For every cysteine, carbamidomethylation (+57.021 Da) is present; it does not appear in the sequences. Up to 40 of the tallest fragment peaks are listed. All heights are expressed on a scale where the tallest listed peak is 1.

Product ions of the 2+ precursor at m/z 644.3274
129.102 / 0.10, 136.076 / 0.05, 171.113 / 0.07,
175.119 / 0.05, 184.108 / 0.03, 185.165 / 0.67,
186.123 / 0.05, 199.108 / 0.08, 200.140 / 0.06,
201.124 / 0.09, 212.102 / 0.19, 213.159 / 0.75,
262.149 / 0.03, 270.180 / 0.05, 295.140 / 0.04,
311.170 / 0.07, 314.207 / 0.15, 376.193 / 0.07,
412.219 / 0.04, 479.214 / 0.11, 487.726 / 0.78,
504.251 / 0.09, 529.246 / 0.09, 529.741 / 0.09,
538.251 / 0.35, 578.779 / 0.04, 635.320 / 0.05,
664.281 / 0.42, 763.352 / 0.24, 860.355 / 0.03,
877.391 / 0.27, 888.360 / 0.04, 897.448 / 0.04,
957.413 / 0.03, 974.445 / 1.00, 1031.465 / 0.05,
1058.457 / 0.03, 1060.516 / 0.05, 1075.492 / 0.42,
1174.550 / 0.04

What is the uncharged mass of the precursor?
Applying (m/z − 1.00728) × 2 yields 1286.640 Da.

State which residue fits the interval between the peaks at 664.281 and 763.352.
It works out to 99.071, which fits valine (V) (residue mass 99.068).

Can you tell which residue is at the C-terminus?
Arginine (R).

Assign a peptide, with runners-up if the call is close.
  IVTPNVCQNSR - 0.99

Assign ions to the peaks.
{"974.445": "y8", "487.726": "y8 2+", "213.159": "b2", "185.165": "a2", "1075.492": "y9", "664.281": "y5", "538.251": "y9 2+", "877.391": "y7", "763.352": "y6", "212.102": "int PN", "314.207": "b3", "479.214": "y8-NH3 2+", "201.124": "int VT", "504.251": "y4", "529.741": "y9-NH3 2+", "529.246": "y9-H2O 2+", "199.108": "int TP", "171.113": "int TP-CO", "311.170": "int PNV", "376.193": "y3", "175.119": "y1", "635.320": "precursor-H2O 2+", "412.219": "int VTPN", "578.779": "y10-H2O 2+", "957.413": "y8-NH3", "262.149": "y2", "1058.457": "y9-NH3", "184.108": "int PN-CO"}

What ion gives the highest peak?
The signal at m/z 974.445 corresponds to y8, namely the last 8 residues (PNVCQNSR), charge 1+.

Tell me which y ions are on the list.
y1, y2, y3, y4, y5, y6, y7, y8 and y9.

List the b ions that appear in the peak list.
b2 and b3.